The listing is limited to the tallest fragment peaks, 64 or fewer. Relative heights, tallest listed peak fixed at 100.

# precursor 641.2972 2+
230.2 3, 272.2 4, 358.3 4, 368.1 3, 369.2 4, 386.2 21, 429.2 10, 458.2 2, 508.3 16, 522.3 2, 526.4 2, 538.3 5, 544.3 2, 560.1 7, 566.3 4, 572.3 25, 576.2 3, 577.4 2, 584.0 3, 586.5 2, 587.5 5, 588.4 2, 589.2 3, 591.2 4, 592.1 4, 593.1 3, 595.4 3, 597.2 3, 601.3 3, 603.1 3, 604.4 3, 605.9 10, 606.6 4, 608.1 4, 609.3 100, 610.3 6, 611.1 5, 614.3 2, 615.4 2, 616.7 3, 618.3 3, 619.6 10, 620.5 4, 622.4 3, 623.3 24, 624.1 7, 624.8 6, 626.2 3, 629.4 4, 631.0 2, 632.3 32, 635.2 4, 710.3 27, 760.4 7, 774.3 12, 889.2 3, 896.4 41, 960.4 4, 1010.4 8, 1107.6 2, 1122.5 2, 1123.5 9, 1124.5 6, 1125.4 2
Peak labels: 272.2 is y2, 386.2 is y3, 572.3 is y5, 774.3 is y7, 508.3 is b2, 595.4 is b3, 710.3 is b4, 896.4 is b6, 1010.4 is b7, 1107.6 is b8, 369.2 is y3-NH3, 632.3 is precursor-H2O++
Peptide matches: {"[+229.1629]-YDSDADNPR": 0.99}
Molecular formula: C50[13C]4H81N14[15N]O21
Calculated monoisotopic mass: 1280.5836 Da
Precursor mass error: -2.9 ppm
Cleavages seen: 6 of 8
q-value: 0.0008
Source protein: MHC class Ib alpha chain (O62934)
Residues: 36-44
Taxon: Rattus norvegicus
Measured neutral mass: 1280.580 Da
Residues whose order the peaks leave open: Y1-D2, A5-D6

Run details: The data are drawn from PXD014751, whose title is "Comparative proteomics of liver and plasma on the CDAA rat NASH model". The sample was obtained from Rattus norvegicus. Rats were fed a choline-deficient L-amino acid-defined (CDAA) diet with cholesterol to induce NASH or a choline-supplemented (CSAA) control diet, and liver and plasma were profiled by TMT proteomics at 12 weeks to find fibrosis-predictive plasma biomarkers. Healthy and diseased animals were distributed equally across TMT plexes, and the results were integrated with liver RNA-Seq and histology. Experimental condition: strain: Han Wistar (RjHan:WI); time: 12 weeks on diet; diet: CDAA and CSAA animals mixed in one TMT plex. The digesting enzyme was trypsin. These are CID spectra acquired on Orbitrap Fusion Lumos. Fragment tolerance: 0.5 m/z.